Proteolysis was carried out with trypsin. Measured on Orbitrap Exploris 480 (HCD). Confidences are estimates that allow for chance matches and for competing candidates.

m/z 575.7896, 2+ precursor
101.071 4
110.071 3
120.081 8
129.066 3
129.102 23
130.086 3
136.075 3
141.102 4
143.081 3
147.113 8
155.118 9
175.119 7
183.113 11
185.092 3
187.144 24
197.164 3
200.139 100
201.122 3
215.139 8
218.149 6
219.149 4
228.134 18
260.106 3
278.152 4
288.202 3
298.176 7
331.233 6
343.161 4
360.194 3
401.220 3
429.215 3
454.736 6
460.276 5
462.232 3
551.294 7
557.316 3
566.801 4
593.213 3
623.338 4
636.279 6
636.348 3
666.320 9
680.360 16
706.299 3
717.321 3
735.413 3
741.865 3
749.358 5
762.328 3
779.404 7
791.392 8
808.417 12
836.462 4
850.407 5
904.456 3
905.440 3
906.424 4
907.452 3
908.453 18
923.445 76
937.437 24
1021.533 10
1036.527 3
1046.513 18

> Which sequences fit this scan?
NIDQGYELAK [99%]

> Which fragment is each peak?
immonium Q 101.071, y1-H2O 129.102, y1-NH3 130.086, immonium Y 136.075, y1 147.113, a2 200.139, y2-NH3 201.122, y2 218.149, b2 228.134, y3 331.233, b3 343.161, y4 460.276, y5 623.338, y6 680.360, y7-NH3 791.392, y7 808.417, y8-H2O 905.440, y8-NH3 906.424, y8 923.445, y9 1036.527
Apparently also in the isolation window: TLSTISNEMR (2+, m/z 576.29): y1 175.119, b2 215.139, y5 636.279, y6 749.358, y7 850.407, y8 937.437